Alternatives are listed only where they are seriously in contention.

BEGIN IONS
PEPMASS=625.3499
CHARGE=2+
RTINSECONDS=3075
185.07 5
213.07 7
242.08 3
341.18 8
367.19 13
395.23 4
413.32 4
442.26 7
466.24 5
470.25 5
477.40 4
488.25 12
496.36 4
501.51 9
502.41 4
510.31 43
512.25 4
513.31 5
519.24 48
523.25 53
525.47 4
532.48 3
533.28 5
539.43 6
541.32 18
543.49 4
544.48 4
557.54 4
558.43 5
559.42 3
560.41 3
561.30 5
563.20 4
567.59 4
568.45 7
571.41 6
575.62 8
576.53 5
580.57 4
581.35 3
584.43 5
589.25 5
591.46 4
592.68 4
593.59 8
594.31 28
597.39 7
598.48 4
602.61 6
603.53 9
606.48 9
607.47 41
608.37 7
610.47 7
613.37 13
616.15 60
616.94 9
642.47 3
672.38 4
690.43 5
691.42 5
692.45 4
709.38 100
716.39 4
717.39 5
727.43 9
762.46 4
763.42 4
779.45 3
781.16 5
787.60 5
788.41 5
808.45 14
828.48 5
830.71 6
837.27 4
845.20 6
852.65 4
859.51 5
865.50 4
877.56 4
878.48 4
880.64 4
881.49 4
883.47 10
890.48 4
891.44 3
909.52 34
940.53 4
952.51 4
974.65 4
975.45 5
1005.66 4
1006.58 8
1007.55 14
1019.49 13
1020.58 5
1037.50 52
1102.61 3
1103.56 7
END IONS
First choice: VIQTVWGVGYK - 0.99
Modified residues: none; Molecular formula: C60H92N14O15; Theoretical neutral mass: 1248.6867 Da; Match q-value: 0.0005; Order taken from the database: V1-I2
Labelled peaks: {"367.19": "y3+ +GYK", "466.24": "y4+ +V", "523.25": "y5+ +G", "709.38": "y6+ +W", "808.45": "y7+ +V", "909.52": "y8+ +T", "1037.50": "y9+ +Q", "519.24": "y9++", "213.07": "b2+ +VI", "341.18": "b3+ +Q", "442.26": "b4+ +T", "541.32": "b5+ +V", "727.43": "b6+ +W", "883.47": "b8+ +GV", "940.53": "b9+ +G", "1103.56": "b10+ +Y", "1019.49": "y9-H2O+", "510.31": "y9-H2O++", "865.50": "b8-H2O+", "185.07": "a2+", "616.15": "precursor-H2O++"}

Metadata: Proteins were subjected to digestion with trypsin. Instrument: LTQ Orbitrap Velos, CID. The fragment scans are low resolution (about ±0.5 m/z).